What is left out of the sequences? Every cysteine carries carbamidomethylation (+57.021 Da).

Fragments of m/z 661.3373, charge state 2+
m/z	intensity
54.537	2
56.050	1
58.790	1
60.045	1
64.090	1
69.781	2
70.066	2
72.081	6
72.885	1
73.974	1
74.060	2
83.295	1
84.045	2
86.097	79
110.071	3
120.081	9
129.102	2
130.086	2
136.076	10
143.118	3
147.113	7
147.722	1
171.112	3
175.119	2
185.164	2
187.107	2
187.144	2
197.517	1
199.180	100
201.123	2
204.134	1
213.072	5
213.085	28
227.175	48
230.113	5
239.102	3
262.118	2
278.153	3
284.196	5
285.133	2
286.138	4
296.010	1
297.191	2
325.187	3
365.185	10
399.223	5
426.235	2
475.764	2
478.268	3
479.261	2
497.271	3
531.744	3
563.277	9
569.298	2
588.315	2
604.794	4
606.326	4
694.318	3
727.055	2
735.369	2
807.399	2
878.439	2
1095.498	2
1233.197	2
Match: LLGDSTEQLSMK
Chance of being right: 99%
Could also be: none
Intensity explained: 68% | Backbone bonds with an ion: 10 of 11 | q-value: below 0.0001 | Order not fixed by the main ion series: S5-T6
Ions assigned:
y1+ 147.113
y2+ 278.153
y3+ 365.185
y4+ 478.268
y5+ 606.326
y6+ 735.369
y10+ 1095.498
y11++ 604.794
b2+ 227.175
b3+ 284.196
b4+ 399.223
y1-H2O+ 129.102
y1-NH3+ 130.086
y5-H2O+ 588.315
a2+ 199.180
int. LG-CO 143.118
int. LG 171.112
int. LS 201.123
int. LGD 286.138
immonium S 60.045
immonium T 74.060
immonium E-H2O 84.045
immonium L/I 86.097
Likely interfering peptide: AGTLTALMGSSGAGK (2+), giving y2+ 204.134, b3+ 230.113, y7+ 563.277, y8+ 694.318, y9+ 807.399, y10+ 878.439

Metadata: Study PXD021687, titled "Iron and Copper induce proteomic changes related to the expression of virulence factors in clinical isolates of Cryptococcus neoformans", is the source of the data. Organism of origin: Cryptococcus neoformans VNI. Proteins were subjected to digestion with trypsin. Spectrometer: Q Exactive HF.